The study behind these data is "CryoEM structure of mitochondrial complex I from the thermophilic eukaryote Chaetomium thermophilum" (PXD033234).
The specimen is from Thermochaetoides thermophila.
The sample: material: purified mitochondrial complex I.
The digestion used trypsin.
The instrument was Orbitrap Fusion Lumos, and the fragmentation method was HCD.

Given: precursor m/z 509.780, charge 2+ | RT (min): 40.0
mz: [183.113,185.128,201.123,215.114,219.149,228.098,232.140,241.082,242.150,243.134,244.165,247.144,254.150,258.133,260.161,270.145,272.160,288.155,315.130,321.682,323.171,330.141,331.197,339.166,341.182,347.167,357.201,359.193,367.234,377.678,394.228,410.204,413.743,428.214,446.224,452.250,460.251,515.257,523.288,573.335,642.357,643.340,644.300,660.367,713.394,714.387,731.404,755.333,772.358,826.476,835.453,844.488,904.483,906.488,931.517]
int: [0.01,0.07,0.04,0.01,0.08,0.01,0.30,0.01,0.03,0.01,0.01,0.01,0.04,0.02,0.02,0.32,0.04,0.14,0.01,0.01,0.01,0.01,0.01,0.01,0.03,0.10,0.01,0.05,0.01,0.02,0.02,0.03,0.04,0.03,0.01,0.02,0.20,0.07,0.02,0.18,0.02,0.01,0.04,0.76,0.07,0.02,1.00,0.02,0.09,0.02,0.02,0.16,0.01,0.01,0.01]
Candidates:
- SSIASLLDGR - 99%
Theoretical neutral mass: 1017.5455 Da
Share of listed intensity explained: 86%
Backbone bonds with an ion: 8 of 9
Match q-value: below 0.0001
Protein's organism: Chaetomium thermophilum
Precursor neutral mass: 1017.545 Da
Peak identities: 183.11 is SI-H2O internal, 185.13 is IA internal, 201.12 is SI internal, 215.11 is y_2-NH3, 232.14 is y_2, 254.15 is SIA-H2O internal, 260.16 is a_3, 270.15 is b_3-H2O, 272.16 is SIA internal, 288.16 is b_3, 321.68 is y_6-H2O++, 330.14 is y_3-NH3, 331.20 is a_4, 341.18 is b_4-H2O, 347.17 is y_3, 357.20 is y_7-H2O++, 359.19 is b_4, 413.74 is y_8-H2O++, 428.21 is b_5-H2O, 446.22 is b_5, 460.25 is y_4, 573.34 is y_5, 642.36 is y_6-H2O, 643.34 is y_6-NH3, 660.37 is y_6, 713.39 is y_7-H2O, 731.40 is y_7, 826.48 is y_8-H2O, 844.49 is y_8, 931.52 is y_9